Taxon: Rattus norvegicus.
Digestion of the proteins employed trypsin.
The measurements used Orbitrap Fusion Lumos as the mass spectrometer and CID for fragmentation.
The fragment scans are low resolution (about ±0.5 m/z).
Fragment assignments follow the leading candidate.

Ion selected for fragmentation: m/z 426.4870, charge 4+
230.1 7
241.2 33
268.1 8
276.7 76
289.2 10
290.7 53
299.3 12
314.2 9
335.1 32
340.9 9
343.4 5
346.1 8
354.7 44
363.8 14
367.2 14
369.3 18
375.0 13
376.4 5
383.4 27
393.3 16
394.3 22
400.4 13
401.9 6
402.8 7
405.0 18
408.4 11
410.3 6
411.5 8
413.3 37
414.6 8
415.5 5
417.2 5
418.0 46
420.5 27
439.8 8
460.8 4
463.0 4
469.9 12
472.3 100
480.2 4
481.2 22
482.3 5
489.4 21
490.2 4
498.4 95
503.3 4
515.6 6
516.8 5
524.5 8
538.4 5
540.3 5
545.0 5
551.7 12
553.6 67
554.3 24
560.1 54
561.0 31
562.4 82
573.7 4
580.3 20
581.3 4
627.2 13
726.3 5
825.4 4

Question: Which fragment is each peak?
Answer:
  289.2 y3
  540.3 y5
  627.2 y6
  314.2 y6^2
  726.3 y7
  363.8 y7^2
  825.4 y8
  413.3 y8^2
  469.9 y9^2
  498.4 y10^2
  562.4 y11^2
  367.2 b1
  481.2 b2
  241.2 b2^2
  580.3 b3
  290.7 b3^2
  383.4 b5^2
  472.3 b11^3
  354.7 b4^2 or y7-18^2
  408.4 y12^3 or y4-18
  489.4 b7^2 or y10-18^2
  482.3 b2 isotope
  581.3 b3 isotope

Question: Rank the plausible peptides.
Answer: {"[+229.1629]-HNVQGIVVSNHGGR": 0.99}

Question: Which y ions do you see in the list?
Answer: y3, y5, y6, y7, y8, y9, y10 and y11.